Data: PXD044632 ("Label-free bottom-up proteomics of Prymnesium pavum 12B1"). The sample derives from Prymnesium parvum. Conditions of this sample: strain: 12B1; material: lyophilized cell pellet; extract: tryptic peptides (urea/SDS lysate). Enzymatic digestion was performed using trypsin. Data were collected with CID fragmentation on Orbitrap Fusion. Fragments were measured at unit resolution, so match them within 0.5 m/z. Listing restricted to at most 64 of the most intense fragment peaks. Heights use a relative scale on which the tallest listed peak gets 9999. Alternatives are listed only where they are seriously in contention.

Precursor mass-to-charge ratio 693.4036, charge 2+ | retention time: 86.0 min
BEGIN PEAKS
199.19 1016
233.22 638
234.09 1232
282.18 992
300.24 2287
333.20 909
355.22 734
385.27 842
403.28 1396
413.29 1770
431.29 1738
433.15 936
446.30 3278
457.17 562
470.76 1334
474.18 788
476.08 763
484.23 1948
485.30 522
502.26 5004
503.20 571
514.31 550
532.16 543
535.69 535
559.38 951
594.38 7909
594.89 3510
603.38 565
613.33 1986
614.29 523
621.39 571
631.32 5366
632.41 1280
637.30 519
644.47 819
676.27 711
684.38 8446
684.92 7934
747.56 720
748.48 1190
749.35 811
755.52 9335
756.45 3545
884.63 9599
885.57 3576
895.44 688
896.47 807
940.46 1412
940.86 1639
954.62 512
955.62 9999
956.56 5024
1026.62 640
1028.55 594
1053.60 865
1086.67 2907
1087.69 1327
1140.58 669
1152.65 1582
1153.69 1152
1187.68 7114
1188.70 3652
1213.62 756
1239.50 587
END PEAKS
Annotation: 199.19 b2+, 234.09 y2+, 282.18 b3-H2O+, 300.24 b3+, 333.20 y3+, 403.28 a4+, 413.29 b4-H2O+, 431.29 b4+, 446.30 y4+, 474.18 a5+, 484.23 b5-H2O+, 502.26 b5+, 503.20 b5+ M+1, 559.38 y5+, 594.38 y11++, 603.38 a6+, 613.33 b6-H2O+, 614.29 b6-H2O+ M+1, 631.32 b6+, 632.41 b6+ M+1, 684.38 precursor-H2O++, 755.52 y7+, 756.45 y7+ M+1, 884.63 y8+, 885.57 y8+ M+1, 940.46 b9+, 955.62 y9+, 956.56 y9+ M+1, 1053.60 b10+, 1086.67 y10+, 1087.69 y10+ M+1, 1152.65 b11+, 1153.69 b11+ M+1, 1187.68 y11+, 1188.70 y11+ M+1
First choice: VVTMAEPVILVSK
Confidence: very strong
Modifications: none | Monoisotopic mass: 1384.8000 Da | Precursor error: -5.3 ppm | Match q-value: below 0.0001 | Taxon: Prymnesium parvum | Stretches of unproven order: P7-V8, S12-K13